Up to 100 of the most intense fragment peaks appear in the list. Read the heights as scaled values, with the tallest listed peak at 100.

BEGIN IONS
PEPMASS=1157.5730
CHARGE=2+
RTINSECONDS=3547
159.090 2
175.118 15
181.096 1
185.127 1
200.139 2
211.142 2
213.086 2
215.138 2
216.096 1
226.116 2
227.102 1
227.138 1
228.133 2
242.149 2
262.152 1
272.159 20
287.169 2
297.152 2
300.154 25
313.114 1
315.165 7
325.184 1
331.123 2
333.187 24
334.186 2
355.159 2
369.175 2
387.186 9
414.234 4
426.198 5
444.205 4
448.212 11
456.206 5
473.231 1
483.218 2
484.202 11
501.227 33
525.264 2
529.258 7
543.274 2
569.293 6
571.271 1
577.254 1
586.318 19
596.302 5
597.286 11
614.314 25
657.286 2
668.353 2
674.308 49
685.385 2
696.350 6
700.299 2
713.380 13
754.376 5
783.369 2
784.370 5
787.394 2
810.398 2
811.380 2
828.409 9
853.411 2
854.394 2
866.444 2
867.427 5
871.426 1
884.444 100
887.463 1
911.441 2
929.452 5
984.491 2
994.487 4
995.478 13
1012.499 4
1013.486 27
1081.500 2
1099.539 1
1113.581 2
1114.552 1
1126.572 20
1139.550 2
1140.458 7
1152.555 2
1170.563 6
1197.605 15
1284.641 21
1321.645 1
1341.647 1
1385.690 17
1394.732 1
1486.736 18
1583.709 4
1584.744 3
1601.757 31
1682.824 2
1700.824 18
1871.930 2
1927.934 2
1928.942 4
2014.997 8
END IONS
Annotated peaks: 175.118 y1 +R; 262.152 y2 +S; 333.187 y3 +A; 448.212 y4 +D; 577.254 y5 +E; 674.308 y6 +P; 787.394 y7 +L; 884.444 y8 +P; 1013.486 y9 +E; 1126.572 y10 +L; 1197.605 y11 +A; 1284.641 y12 +S; 1385.690 y13 +T; 1486.736 y14 +T; 1601.757 y15 +D; 1700.824 y16 +V; 1927.934 y19 +GGL; 2014.997 y20 +S; 300.154 b2 +LE[Carbamidomethyl]; 387.186 b3 +S; 444.205 b4 +G; 501.227 b5 +G; 614.314 b6 +L; 713.380 b7 +V; 828.409 b8 +D; 929.452 b9 +T; 657.286 y6-NH3; 866.444 y8-H2O; 867.427 y8-NH3; 995.478 y9-H2O; 1584.744 y15-NH3; 1682.824 y16-H2O; 369.175 b3-H2O; 426.198 b4-H2O; 483.218 b5-H2O; 596.302 b6-H2O; 810.398 b8-H2O; 911.441 b9-H2O; 1012.499 b10-H2O; 1170.563 b12-H2O; 272.159 a2; 473.231 a5; 586.318 a6; 685.385 a7; 185.127 internal-AL; 211.142 internal-PL; 227.102 internal-EP; 228.133 internal-GGL; 313.114 internal-E[Carbamidomethyl]SG-H2O; 315.165 internal-SGGL; 331.123 internal-E[Carbamidomethyl]SG; 1928.942 y19 isotope
Putative IDs: {"LE[Carbamidomethyl]SGGLVDTTSALEPLPEDASR": 0.55, "[Carbamidomethyl]-LESGGLVDTTSALEPLPEDASR": 0.15}
Too few site-determining ions to place the modification firmly.

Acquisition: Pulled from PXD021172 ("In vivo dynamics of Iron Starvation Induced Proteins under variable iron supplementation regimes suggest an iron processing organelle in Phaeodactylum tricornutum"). Sample origin: Phaeodactylum tricornutum. Sample conditions: material: cells. enzyme=trypsin. Spectrometer: Q Exactive Plus.